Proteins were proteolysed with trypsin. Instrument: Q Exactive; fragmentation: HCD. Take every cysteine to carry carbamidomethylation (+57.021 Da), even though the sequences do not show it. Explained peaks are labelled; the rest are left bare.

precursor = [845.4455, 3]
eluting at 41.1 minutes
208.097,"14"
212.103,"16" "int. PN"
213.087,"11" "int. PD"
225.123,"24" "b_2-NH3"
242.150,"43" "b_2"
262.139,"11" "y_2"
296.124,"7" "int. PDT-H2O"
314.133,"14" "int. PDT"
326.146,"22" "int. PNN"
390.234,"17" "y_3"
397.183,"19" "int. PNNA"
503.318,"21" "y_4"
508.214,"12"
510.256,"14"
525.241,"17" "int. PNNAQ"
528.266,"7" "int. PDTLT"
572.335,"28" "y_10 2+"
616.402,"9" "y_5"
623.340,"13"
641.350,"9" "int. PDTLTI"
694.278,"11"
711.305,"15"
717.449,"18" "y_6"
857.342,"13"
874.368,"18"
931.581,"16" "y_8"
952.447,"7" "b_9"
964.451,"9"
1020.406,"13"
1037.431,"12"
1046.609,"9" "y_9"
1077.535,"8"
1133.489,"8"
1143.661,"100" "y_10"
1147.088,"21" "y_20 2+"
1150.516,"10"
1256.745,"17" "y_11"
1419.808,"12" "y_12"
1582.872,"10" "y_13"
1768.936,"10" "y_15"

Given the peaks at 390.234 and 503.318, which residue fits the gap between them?
With a residue mass of 113.084, leucine or isoleucine (L/I) matches the gap of 113.084.

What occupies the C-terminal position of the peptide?
K (lysine).

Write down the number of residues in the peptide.
Residues: 22.

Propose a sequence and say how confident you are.
IQPNNAQGEYYLPDTLTIIKDK (confidence 0.99)

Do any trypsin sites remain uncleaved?
1, on the C-terminal side of K20.

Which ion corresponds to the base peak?
m/z: 1143.661 | Ion: y_10 | Description: the last 10 residues (PDTLTIIKDK), charge 1+

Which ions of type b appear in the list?
b2 and b9.